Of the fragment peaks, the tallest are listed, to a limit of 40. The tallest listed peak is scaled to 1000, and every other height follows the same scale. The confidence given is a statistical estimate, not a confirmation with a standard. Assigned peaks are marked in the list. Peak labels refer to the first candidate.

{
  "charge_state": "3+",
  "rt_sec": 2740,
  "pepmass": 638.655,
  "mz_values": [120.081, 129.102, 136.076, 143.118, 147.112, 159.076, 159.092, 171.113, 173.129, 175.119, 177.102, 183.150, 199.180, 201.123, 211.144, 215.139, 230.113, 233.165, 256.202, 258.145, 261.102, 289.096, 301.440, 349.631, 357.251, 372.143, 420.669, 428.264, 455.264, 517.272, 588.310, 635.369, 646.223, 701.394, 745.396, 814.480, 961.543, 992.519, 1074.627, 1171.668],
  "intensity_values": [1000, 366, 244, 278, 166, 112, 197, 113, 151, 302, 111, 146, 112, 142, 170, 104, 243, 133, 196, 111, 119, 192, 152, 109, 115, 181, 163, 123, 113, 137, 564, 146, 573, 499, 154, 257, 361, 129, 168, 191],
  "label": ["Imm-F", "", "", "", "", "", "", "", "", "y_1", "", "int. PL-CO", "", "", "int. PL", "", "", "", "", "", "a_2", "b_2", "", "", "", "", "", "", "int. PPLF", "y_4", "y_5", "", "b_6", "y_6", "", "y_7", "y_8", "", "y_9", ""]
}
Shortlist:
1. [Carbamidomethyl]-C[Carbamidomethyl]AADGNPPLFLLAENVR (65%)
Neutral mass: 1912.943 Da

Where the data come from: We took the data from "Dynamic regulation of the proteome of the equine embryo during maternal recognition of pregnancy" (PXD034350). Sampled organism(s): Equus caballus. The protease used was trypsin. The measurements used Q Exactive HF as the mass spectrometer and HCD for fragmentation.